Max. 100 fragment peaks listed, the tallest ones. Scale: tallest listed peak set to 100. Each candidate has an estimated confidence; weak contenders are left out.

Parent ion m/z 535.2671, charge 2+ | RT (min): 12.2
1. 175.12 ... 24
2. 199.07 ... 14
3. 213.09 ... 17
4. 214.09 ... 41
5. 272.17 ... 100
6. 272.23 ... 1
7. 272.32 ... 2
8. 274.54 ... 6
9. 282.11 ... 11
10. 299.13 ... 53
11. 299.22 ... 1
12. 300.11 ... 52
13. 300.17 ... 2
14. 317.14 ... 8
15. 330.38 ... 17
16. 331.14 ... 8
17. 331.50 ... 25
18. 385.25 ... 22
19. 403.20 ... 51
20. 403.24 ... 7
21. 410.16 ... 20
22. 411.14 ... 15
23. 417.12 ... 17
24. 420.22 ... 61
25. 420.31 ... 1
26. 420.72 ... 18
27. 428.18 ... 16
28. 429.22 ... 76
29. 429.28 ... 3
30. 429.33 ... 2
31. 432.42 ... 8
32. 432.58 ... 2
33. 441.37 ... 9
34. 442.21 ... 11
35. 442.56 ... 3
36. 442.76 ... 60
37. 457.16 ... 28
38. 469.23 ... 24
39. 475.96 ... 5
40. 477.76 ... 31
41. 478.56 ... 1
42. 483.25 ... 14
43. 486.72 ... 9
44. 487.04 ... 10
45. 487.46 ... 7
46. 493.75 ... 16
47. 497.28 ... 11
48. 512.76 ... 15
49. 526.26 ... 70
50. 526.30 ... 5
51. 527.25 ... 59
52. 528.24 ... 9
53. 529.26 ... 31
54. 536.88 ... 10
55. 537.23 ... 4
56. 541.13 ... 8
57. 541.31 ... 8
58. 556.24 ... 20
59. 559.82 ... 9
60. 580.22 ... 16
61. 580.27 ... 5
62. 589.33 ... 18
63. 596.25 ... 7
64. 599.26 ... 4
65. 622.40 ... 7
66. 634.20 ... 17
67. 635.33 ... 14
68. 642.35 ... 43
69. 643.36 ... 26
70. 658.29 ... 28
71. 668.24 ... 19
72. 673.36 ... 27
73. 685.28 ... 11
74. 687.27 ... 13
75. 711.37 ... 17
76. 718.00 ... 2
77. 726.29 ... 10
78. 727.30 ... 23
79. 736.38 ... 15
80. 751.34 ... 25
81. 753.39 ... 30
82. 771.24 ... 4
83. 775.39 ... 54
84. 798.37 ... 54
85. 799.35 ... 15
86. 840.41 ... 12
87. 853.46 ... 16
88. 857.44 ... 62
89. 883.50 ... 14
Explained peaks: 175.12 (y1 +R); 272.17 (y2 +P); 385.25 (y3 +L); 642.35 (y5 +QE); 857.44 (y7 +SQ); 429.22 (y7++); 477.76 (y8++ +P); 213.09 (b2 +DP); 300.11 (b3 +S); 428.18 (b4 +Q); 556.24 (b5 +Q); 685.28 (b6 +E); 798.37 (b7 +L); 753.39 (y6-NH3); 840.41 (y7-NH3); 420.22 (y7-H2O++); 420.72 (y7-NH3++); 469.23 (y8-NH3++); 282.11 (b3-H2O); 410.16 (b4-H2O); 411.14 (b4-NH3); 668.24 (b6-NH3); 526.26 (parent-H2O++)
Match: DPSQQELPR (99%)
Chemical formula: C44H72N14O17
Theoretical neutral mass: 1068.5200 Da
Mass error: -0.3 ppm
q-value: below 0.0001

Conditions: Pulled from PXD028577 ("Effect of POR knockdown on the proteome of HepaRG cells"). organism=Homo sapiens. Proteomic effects of CRISPR/Cas9-mediated POR knockdown in the human hepatic cell line HepaRG were studied. Two independent POR knockdown lines were compared with a vector control line using label-free LC-MS/MS, with three biological replicates each. Sample details: strain: HepaRG; material: differentiated HepaRG cells. Proteins were proteolysed with trypsin. Instrument = 6550 iFunnel Q-TOF LC/MS.